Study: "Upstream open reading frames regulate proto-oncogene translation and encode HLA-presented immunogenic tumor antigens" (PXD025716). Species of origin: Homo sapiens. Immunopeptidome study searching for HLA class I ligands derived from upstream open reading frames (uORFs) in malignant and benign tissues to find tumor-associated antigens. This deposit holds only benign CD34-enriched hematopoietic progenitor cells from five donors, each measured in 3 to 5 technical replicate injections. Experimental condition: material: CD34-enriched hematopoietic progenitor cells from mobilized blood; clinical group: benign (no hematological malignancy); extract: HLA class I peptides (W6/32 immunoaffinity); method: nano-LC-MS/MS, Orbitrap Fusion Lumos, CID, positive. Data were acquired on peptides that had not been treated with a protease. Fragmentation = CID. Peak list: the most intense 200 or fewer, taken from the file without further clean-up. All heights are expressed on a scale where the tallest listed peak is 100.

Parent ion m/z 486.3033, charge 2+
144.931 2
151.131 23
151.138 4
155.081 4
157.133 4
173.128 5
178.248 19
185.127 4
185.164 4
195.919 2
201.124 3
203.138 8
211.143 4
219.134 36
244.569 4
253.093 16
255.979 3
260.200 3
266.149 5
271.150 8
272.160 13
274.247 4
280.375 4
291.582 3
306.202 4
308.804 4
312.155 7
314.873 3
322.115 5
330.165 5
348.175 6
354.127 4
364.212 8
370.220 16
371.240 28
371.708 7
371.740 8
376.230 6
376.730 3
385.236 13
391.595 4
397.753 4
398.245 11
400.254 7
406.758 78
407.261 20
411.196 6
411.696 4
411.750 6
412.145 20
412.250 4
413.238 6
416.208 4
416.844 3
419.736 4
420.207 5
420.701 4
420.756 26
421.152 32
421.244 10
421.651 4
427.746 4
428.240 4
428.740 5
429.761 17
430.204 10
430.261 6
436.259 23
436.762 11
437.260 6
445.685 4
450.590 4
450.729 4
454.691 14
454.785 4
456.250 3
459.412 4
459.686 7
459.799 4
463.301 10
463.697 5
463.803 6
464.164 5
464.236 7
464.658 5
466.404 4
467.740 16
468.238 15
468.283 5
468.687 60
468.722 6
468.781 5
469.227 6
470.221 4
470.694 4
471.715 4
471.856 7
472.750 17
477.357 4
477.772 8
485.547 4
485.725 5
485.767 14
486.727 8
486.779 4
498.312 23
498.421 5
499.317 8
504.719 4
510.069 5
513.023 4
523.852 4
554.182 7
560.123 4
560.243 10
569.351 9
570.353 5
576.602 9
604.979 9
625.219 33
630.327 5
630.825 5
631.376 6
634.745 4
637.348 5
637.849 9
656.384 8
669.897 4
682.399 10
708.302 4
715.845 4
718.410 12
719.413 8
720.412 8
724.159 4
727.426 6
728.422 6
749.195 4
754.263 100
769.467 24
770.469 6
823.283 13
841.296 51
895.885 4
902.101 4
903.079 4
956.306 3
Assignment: NRVKSAIAI
Assignment confidence: 0.90
Modified residues: none | Calculated monoisotopic mass: 970.5924 Da | Precursor mass error: -0.3 ppm | Matched intensity: 12% | Cleavages seen: 6 of 8 | Protein: Glycerol-3-phosphate acyltransferase 3 (GPAT3, Q53EU6) | Residues: 385-393 | Protein's organism: Homo sapiens | Measured neutral mass: 970.592 Da
Peak assignments:
| m/z | ion |
|---|---|
| 420.76 | b8²⁺ |
| 769.47 | b7 |
| 498.31 | b4 |
| 370.22 | b3 |
| 385.24 | b7²⁺ |
| 271.15 | b2 |
| 203.14 | y2 |
| 656.38 | b6 |
| 499.32 | b4 13C |
| 770.47 | b7 13C |
| 376.23 | b7-H2O²⁺ |
| 411.75 | b8-H2O²⁺ |
| 412.25 | b8-H2O²⁺ 13C |
| 185.13 | y2-H2O |
| 376.73 | b7-H2O²⁺ 13C |